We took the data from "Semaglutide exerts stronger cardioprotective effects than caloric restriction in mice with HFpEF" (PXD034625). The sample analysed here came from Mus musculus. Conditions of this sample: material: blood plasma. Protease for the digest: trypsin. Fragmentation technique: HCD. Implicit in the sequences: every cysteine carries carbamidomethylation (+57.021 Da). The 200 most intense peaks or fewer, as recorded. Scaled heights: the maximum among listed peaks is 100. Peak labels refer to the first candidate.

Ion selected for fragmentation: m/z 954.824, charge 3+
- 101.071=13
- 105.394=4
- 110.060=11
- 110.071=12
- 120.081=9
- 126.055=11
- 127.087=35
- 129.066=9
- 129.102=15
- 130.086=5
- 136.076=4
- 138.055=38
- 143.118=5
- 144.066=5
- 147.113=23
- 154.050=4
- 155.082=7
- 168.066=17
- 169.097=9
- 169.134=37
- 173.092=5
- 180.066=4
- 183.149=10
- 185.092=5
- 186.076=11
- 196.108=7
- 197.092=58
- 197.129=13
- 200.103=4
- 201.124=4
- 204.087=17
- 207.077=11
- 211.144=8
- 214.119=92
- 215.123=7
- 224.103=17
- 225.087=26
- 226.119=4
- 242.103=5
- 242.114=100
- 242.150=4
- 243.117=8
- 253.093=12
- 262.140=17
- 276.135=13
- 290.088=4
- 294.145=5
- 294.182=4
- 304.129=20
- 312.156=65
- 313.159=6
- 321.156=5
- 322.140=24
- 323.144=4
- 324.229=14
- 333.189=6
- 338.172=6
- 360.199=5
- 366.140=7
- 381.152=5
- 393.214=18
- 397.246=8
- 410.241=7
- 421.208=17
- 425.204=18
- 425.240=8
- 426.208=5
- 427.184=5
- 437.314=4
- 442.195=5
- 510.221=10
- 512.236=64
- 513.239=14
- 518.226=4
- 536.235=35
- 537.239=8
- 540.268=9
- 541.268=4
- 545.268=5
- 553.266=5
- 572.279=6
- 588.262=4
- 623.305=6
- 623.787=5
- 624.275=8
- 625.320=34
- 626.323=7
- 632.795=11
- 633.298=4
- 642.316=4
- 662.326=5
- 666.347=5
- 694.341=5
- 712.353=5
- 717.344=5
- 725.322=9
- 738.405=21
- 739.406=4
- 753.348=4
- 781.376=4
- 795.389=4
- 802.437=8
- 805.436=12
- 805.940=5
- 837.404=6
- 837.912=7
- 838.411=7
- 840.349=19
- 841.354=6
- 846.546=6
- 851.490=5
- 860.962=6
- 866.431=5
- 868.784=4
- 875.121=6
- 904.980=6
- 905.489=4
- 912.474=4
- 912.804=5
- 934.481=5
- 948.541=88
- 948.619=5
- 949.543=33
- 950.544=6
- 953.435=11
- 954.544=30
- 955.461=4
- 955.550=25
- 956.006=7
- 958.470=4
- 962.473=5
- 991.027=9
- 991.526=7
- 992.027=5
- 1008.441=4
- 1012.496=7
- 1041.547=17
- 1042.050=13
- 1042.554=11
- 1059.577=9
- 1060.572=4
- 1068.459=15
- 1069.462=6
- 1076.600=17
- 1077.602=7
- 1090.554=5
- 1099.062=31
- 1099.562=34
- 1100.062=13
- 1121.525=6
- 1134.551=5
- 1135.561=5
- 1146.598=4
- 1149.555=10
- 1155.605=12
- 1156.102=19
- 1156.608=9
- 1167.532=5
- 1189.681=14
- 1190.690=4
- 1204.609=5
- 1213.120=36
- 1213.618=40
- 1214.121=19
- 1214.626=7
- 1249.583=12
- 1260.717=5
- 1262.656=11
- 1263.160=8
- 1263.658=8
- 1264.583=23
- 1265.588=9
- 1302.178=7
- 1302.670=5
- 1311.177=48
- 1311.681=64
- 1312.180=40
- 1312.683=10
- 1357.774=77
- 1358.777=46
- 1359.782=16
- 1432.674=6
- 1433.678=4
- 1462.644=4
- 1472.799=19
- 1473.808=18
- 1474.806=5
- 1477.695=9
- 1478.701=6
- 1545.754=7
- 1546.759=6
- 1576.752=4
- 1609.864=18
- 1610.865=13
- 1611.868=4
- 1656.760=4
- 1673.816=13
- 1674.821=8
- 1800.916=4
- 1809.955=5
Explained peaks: 101.071 [Q immonium]; 110.071 [H immonium]; 127.087 [a1]; 129.102 [y1-H2O]; 130.086 [y1-NH3]; 136.076 [Y immonium]; 147.113 [y1]; 155.082 [b1]; 169.097 [int. PA]; 169.134 [int. PV-CO]; 173.092 [int. TA]; 183.149 [int. PL-CO]; 185.092 [int. SP]; 197.129 [int. PV]; 200.103 [int. AQ]; 201.124 [int. IS]; 211.144 [int. PL]; 214.119 [a2]; 215.123 [a2+i]; 224.103 [b2-H2O]; 225.087 [b2-NH3]; 226.119 [int. QP]; 242.114 [b2]; 242.150 [int. LQ]; 243.117 [b2+i]; 253.093 [int. HD]; 262.140 [y2]; 312.156 [int. PVD]; 313.159 [int. PVD+i]; 321.156 [b3-H2O]; 322.140 [b3-NH3]; 323.144 [b3-NH3+i]; 324.229 [int. PLL]; 381.152 [int. QHD]; 410.241 [int. PALQ]; 421.208 [b4-NH3]; 425.204 [y3]; 425.240 [int. PVDI]; 426.208 [y3+i]; 437.314 [int. PLLI]; 512.236 [y4]; 513.239 [y4+i]; 536.235 [b5-NH3]; 537.239 [b5-NH3+i]; 540.268 [int. PVDID]; 541.268 [int. PVDID+i]; 553.266 [b5]; 625.320 [y5]; 626.323 [y5+i]; 666.347 [b6]; 738.405 [y6]; 739.406 [y6+i]; 753.348 [b14^2]; 781.376 [b7]; 805.436 [y14^2]; 805.940 [y14^2+i]; 851.490 [y7]; 904.980 [y16^2]; 905.489 [y16^2+i]; 948.541 [y8]; 949.543 [y8+i]; 950.544 [y8+2i]; 991.027 [y18^2]; 991.526 [y18^2+i]; 992.027 [y18^2+2i]; 1041.547 [y19^2]; 1042.050 [y19^2+i]; 1042.554 [y19^2+2i]; 1059.577 [y9-NH3]; 1060.572 [y9-NH3+i]; 1076.600 [y9]; 1077.602 [y9+i]; 1090.554 [y20-NH3^2]; 1099.062 [y20^2]; 1099.562 [y20^2+i]; 1100.062 [y20^2+2i]; 1146.598 [y21-H2O^2]; 1155.605 [y21^2]; 1156.102 [y21^2+i]; 1156.608 [y21^2+2i]; 1189.681 [y10]; 1190.690 [y10+i]; 1204.609 [y22-NH3^2]; 1213.120 [y22^2]; 1213.618 [y22^2+i]; 1214.121 [y22^2+2i]; 1214.626 [y22^2+3i]; 1260.717 [y11]; 1262.656 [y23^2]; 1263.160 [y23^2+i]; 1263.658 [y23^2+2i]; 1302.178 [y24-H2O^2]; 1302.670 [y24-H2O^2+i]; 1311.177 [y24^2]; 1311.681 [y24^2+i]; 1312.180 [y24^2+2i]; 1312.683 [y24^2+3i]; 1357.774 [y12]; 1358.777 [y12+i]; 1359.782 [y12+2i]; 1472.799 [y13]; 1473.808 [y13+i]; 1474.806 [y13+2i]; 1609.864 [y14]; 1610.865 [y14+i]; 1611.868 [y14+2i]; 1656.760 [b16-NH3]
Peptide call: (+26.02)-QSPVDIDTATAQHDPALQPLLISYDK (confidence 50%)
Precursor neutral mass: 2861.450 Da